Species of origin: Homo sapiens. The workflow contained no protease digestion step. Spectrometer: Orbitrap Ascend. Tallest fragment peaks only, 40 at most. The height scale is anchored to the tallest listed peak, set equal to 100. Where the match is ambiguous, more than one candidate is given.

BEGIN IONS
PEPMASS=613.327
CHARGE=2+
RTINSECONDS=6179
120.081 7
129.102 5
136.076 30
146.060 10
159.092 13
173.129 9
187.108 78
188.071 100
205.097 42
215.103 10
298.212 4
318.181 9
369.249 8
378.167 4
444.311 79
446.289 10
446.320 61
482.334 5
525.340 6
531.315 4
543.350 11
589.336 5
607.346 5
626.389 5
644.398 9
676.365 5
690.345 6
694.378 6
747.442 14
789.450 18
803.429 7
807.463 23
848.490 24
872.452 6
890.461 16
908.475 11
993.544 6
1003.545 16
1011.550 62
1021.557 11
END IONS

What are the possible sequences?
- DVYTKTISLW: very high, 99%

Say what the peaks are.
imm. Y 136.076; imm. W 159.092; a2 187.108; y1 205.097; b2 215.103; y2 318.181; b3 378.167; b6-H2O 690.345; y6 747.442; b7-H2O 803.429; y7 848.490; b8-H2O 890.461; b8 908.475; y8-H2O 993.544; b9-H2O 1003.545; y8 1011.550; b9 1021.557

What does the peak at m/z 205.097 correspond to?
Ion y1 is the peak at m/z 205.097: the last residue (W), charge 1+.